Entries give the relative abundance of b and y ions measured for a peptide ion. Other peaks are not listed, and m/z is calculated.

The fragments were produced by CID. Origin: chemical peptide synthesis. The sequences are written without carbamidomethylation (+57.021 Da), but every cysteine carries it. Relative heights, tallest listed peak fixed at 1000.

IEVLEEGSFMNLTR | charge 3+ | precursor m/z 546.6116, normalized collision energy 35
175.119	78 y1
243.134	609 b2
252.150	31 y4 2+
276.167	109 y2
317.671	188 y5 2+
342.202	188 b3
389.251	219 y3
391.205	344 y6 2+
434.721	125 y7 2+
455.286	172 b4
463.232	250 y8 2+
503.294	922 y4
527.753	266 y9 2+
584.329	406 b5
592.274	78 y10 2+
634.334	703 y5
648.816	172 y11 2+
698.350	1000 y12 2+
713.372	234 b6
762.872	188 y13 2+
770.393	156 b7
781.403	219 y6
857.425	297 b8
868.435	31 y7
925.456	62 y8
1004.494	375 b9
1135.534	31 b10

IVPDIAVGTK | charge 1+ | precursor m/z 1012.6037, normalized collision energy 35
305.182	30 y3
404.250	110 y4
425.239	20 b4
475.287	120 y5
538.324	20 b5
588.372	290 y6
609.361	170 b6
703.398	10 y7
708.429	110 b7
765.451	40 b8
800.451	1000 y8
866.498	50 b9
899.520	20 y9

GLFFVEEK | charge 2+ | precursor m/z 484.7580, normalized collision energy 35
147.113	10 y1
171.113	160 b2
276.155	60 y2
318.181	210 b3
399.705	790 y6 2+
405.198	150 y3
456.247	90 y7 2+
465.250	110 b4
504.266	230 y4
564.318	150 b5
651.335	640 y5
693.361	80 b6
798.403	1000 y6
822.403	50 b7

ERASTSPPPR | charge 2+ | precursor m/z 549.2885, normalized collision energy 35
175.119	43 y1
286.151	85 b2
365.180	43 b7 2+
369.224	64 y3
444.220	43 b4
462.233	85 b9 2+
466.277	234 y4
484.767	1000 y9 2+
632.300	170 b6
654.357	85 y6
729.353	64 b7
741.389	43 y7
812.426	170 y8
826.405	21 b8
923.458	64 b9

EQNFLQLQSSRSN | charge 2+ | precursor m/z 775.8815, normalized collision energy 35
372.151	91 b3
376.194	182 y3
396.204	227 y7 2+
463.226	227 y4
516.775	91 y9 2+
519.220	91 b4
550.258	1000 y5
632.304	136 b5
647.331	136 y11 2+
666.339	136 b11 2+
678.317	727 y6
709.855	227 b12 2+
711.360	91 y12 2+
760.362	91 b6
791.401	864 y7
873.446	136 b7
919.459	909 y8
1001.505	227 b8
1032.543	545 y9
1088.537	45 b9
1175.569	91 b10
1179.612	182 y10
1293.655	182 y11
1331.670	91 b11

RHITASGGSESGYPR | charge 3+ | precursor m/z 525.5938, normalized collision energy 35
175.119	40 y1
204.129	10 b3 2+
254.653	70 b4 2+
272.172	370 y2
290.148	90 y5 2+
294.167	70 b2
333.688	90 b6 2+
354.669	50 y6 2+
362.198	130 b7 2+
390.709	290 b8 2+
398.185	40 y7 2+
407.251	130 b3
426.696	50 y8 2+
434.225	350 b9 2+
435.235	220 y3
455.207	60 y9 2+
492.257	780 y4
498.723	800 y10 2+
508.299	230 b4
534.241	100 y11 2+
542.263	600 b11 2+
570.773	230 b12 2+
579.336	1000 b5
584.765	70 y12 2+
641.307	50 y13 2+
652.305	490 b13 2+
666.368	130 b6
700.831	40 b14 2+
708.331	280 y6
709.837	90 y14 2+
723.390	150 b7
780.411	110 b8
795.363	100 y7
852.385	80 y8
867.443	60 b9
909.406	60 y9
996.486	50 b10

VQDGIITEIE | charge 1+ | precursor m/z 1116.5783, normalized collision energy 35
491.235	30 y4
513.267	40 b5
604.319	90 y5
626.351	200 b6
727.398	110 b7
774.424	20 y7
856.441	630 b8
889.451	140 y8
969.525	1000 b9
1017.510	40 y9

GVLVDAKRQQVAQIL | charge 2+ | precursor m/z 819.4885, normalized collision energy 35
270.181	113 b3
369.250	76 b4
373.245	38 y3
444.282	19 y4
484.277	57 b5
542.335	19 y9 2+
543.350	19 y5
548.317	38 b10 2+
555.314	113 b6
577.854	302 y10 2+
597.851	151 b11 2+
633.370	132 b12 2+
635.367	57 y11 2+
671.409	76 y6
683.409	151 b7
684.902	57 y12 2+
697.399	906 b13 2+
741.444	170 y13 2+
753.941	1000 b14 2+
790.978	38 y14 2+
799.467	38 y7
839.510	170 b8
955.568	264 y8
967.568	113 b9
1083.663	94 y9
1095.627	245 b10
1154.700	151 y10
1194.695	415 b11
1265.732	302 b12
1269.727	170 y11
1368.796	38 y12
1393.791	76 b13

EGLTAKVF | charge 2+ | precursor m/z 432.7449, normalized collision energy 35
166.086	824 y1
187.071	88 b2
265.155	132 y2
283.171	59 y5 2+
300.155	118 b3
339.713	132 y6 2+
350.205	44 b7 2+
393.250	1000 y3
401.203	74 b4
464.287	706 y4
472.240	29 b5
565.334	515 y5
600.335	44 b6
678.419	44 y6
699.404	323 b7

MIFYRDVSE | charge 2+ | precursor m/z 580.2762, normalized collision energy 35
235.092	170 y2
245.132	230 b2
334.161	10 y3
384.680	10 y6 2+
392.200	80 b3
413.699	10 b6 2+
449.188	60 y4
458.214	200 y7 2+
463.234	160 b7 2+
506.750	140 b8 2+
514.756	50 y8 2+
555.264	60 b4
605.289	80 y5
711.365	70 b5
768.352	200 y6
826.392	30 b6
915.421	1000 y7
925.460	420 b7
1012.492	180 b8
1028.505	50 y8

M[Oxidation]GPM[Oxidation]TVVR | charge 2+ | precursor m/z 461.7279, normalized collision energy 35
175.119	250 y1
205.064	107 b2
274.187	286 y2
359.699	1000 y6 2+
373.256	250 y3
388.210	143 y7 2+
449.152	107 b4
474.303	357 y4
621.339	71 y5
649.268	36 b6
718.392	357 y6
748.337	107 b7
775.413	143 y7